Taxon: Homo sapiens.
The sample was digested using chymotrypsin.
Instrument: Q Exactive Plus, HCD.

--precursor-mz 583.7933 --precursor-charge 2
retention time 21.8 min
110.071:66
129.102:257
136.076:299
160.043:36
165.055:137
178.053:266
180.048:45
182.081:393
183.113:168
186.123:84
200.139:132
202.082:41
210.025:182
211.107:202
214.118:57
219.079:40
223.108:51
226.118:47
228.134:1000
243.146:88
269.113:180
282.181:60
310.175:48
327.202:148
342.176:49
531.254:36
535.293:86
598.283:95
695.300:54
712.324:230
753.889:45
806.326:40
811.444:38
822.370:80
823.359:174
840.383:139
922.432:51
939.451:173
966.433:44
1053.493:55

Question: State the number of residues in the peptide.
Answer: Number of residues: 10.

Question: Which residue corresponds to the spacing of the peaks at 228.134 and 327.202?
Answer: They sit 99.068 apart, and that matches valine (V) (residue mass 99.068).

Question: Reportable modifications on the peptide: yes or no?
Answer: The answer is no.

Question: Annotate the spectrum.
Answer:
  182.081 y1
  269.113 y2
  598.283 y5
  712.324 y6
  840.383 y7
  939.451 y8
  1053.493 y9
  228.134 b2
  327.202 b3
  811.444 b7
  695.300 y6-17
  822.370 y7-18
  823.359 y7-17
  922.432 y8-17
  211.107 b2-17
  310.175 b3-17
  200.139 a2
  186.123 internal NV-28
  202.082 internal NS
  214.118 internal NV
  243.146 internal NK
  342.176 internal NVQ
  136.076 immonium Y

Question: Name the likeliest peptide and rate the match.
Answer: LNVQNKNSSY [very strong, 99%]

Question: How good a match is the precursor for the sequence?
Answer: Compared with the calculated m/z (583.7937), the error amounts to -0.6 ppm.

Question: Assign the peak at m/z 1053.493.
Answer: Peak at m/z 1053.493, assigned y9: the last 9 residues (NVQNKNSSY), charge 1+.